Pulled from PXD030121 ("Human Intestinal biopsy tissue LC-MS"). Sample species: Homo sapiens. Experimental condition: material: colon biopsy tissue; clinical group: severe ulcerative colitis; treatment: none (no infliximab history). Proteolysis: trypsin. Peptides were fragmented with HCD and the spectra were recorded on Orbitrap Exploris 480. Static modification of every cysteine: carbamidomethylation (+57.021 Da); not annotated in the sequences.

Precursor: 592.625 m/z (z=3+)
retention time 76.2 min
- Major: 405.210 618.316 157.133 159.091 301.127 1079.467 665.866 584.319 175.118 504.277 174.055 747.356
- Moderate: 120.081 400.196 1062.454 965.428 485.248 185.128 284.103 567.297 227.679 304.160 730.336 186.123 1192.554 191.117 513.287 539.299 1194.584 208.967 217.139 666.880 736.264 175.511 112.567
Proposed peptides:
1) AIWNVINW[Dioxidation]ENVTER (0.90)
PTMs: dioxidation on W8
Chemical formula: C79H118N22O25
Intensity explained: 73%
Bond coverage: 11 of 13
Protein's organism: Homo sapiens
Stretches of unproven order: A1-I2, W3-N4
Peak assignments:
405.210,y3
618.316,y5
157.133,a2
159.091,imm(W)
301.127,int WN
1079.467,y8
584.319,b5
175.118,y1
504.277,y4
747.356,y6
400.196,int WNV
1062.454,y8-NH3
965.428,y7
485.248,b4
185.128,b2
567.297,b5-NH3
304.160,y2
730.336,y6-NH3
1192.554,y9